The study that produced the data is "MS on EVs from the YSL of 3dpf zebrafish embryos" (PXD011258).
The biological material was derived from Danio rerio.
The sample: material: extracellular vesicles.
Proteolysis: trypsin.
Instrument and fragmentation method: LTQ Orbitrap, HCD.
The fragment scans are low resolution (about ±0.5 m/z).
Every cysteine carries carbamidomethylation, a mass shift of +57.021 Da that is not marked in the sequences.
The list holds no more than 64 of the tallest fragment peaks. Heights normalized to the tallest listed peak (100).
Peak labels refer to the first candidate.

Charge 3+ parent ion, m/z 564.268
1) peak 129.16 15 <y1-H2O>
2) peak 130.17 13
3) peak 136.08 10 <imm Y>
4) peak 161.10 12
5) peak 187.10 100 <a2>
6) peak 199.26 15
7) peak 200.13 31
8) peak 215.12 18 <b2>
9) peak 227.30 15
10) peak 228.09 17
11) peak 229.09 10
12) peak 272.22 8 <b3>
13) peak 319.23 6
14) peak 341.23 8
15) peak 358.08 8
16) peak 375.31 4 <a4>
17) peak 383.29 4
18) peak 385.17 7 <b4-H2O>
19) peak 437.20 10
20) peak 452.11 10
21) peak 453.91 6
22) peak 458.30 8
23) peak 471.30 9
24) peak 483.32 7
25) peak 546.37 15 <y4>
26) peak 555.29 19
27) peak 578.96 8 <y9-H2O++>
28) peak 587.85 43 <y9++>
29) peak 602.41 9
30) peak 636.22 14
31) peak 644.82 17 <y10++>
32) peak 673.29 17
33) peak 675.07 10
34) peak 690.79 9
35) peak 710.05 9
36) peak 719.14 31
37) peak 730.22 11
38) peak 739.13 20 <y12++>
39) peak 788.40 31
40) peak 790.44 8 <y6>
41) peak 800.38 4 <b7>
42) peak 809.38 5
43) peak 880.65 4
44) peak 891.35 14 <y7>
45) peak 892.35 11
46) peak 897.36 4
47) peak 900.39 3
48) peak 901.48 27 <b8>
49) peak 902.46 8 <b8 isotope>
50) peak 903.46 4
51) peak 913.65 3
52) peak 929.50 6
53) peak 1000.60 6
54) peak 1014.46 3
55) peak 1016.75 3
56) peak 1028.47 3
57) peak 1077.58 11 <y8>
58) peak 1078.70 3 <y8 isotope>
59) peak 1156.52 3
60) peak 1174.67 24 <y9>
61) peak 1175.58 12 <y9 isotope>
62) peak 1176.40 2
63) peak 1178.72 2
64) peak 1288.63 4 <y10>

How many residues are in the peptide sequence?
Residue count: 14.

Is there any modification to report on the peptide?
No modification to report.

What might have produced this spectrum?
1. TLGMNPWTDEHYVK (99%)

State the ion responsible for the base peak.
The signal at m/z 187.10 is annotated a2: the first 2 residues (TL), charge 1+, minus CO.

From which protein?
Transferrin receptor protein 1 (tfr1a, Q5MPX4), residues 175 to 188.